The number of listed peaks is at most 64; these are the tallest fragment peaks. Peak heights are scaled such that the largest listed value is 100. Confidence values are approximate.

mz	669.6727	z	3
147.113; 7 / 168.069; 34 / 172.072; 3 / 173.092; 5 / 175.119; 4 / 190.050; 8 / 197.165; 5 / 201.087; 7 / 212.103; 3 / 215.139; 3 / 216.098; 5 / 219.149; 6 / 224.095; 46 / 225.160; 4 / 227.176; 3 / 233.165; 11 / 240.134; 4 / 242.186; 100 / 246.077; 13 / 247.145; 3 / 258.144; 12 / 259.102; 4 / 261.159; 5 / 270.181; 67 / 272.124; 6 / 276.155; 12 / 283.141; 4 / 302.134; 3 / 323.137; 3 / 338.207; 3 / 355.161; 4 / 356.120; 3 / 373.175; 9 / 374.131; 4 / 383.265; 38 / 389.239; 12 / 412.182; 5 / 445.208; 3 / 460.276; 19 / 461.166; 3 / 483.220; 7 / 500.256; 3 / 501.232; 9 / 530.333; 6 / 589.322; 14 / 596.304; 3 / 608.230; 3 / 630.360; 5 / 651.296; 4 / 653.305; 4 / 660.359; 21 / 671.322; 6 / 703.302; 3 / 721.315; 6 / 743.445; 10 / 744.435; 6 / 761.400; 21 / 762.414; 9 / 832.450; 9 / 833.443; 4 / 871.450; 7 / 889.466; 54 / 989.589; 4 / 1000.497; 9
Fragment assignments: 147.113 (y1) | 276.155 (y2) | 389.239 (y3) | 460.276 (y4) | 589.322 (y5) | 660.359 (y6) | 761.400 (y7) | 832.450 (y8) | 889.466 (y9) | 270.181 (b2) | 383.265 (b3) | 530.333 (b4) | 258.144 (y2-H2O) | 871.450 (y9-H2O) | 1000.497 (y10-NH3) | 500.256 (y10-H2O^2) | 242.186 (a2) | 172.072 (int GN) | 173.092 (int AT) | 201.087 (int AE) | 216.098 (int SQ) | 227.176 (int LL) | 233.165 (int LF-CO) | 259.102 (int GNS) | 261.159 (int LF) | 272.124 (int AEA) | 302.134 (int TAE) | 373.175 (int ATAE) | 374.131 (int SDGN)
Interpretation: [+57.0215]-VLLFSDGNSQGATAEAIEK
How sure: moderate, 75%
Not ruled out: another sequence or form - very weak, 25%

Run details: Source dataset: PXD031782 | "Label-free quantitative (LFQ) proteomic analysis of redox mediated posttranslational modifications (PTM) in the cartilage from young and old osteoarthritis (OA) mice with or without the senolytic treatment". Taxon: Mus musculus. Proteins were digested with trypsin. The spectra were recorded on Q Exactive HF.